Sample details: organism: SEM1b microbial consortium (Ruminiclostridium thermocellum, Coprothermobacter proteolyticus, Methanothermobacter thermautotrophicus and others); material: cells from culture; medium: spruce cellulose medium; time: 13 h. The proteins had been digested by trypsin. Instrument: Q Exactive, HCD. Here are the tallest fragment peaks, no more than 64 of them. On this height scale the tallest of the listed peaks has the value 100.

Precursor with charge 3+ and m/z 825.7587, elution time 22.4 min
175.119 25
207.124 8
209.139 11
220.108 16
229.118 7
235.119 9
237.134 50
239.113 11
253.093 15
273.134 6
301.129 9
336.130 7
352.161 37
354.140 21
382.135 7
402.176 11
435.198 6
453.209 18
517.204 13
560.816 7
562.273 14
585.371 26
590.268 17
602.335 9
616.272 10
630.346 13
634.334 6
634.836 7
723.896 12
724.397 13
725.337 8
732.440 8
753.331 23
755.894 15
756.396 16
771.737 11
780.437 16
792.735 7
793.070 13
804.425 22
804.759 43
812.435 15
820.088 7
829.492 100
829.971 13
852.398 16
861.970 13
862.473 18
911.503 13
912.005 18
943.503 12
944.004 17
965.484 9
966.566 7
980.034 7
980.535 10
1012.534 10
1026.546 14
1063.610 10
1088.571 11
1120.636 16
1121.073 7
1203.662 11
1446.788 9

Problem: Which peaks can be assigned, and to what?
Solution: y1 +R (175.119); y5 (585.371); y6 +F (732.440); y7 +P (829.492); y9 +PH (1063.610); y10++ +G (560.816); y11++ +M[+15.9949] (634.334); y14++ +GSV (755.894); y15++ +L (812.435); y16++ +V (861.970); y17++ +Y (943.503); y21+++ (792.735); b2 +VH (237.134); b3 +D (352.161); b4 +T (453.209); b5 +H (590.268); b6 +Y (753.331); b7 +V (852.398); b8 +L (965.484); y11-CH4SO (1203.662); y11-CH4SO++ (602.335); y14-CH4SO (1446.788); y14-CH4SO++ (723.896); y15-CH4SO++ (780.437); y16-CH4SO++ (829.971); y17-CH4SO++ (911.503); b4-H2O (435.198); a2 (209.139); a5 (562.273); a6 (725.337); parent-CH4SO+++ (804.425); parent-NH3+++ (820.088); PH-CO internal (207.124); PH internal (235.119); TH internal (239.113); HD internal (253.093); HY-CO internal (273.134); HY internal (301.129); HDT-H2O internal (336.130); HDT internal (354.140); THY internal (402.176); DTHY internal (517.204); y11++ isotope (634.836); y14-CH4SO++ isotope (724.397); y14++ isotope (756.396); y21+++ isotope (793.070); parent-CH4SO+++ isotope (804.759); y16++ isotope (862.473); y17-CH4SO++ isotope (912.005); y17++ isotope (944.004)

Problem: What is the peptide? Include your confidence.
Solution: VHDTHYVLGSVM[+15.9949]GPHPFPTIVR 0.99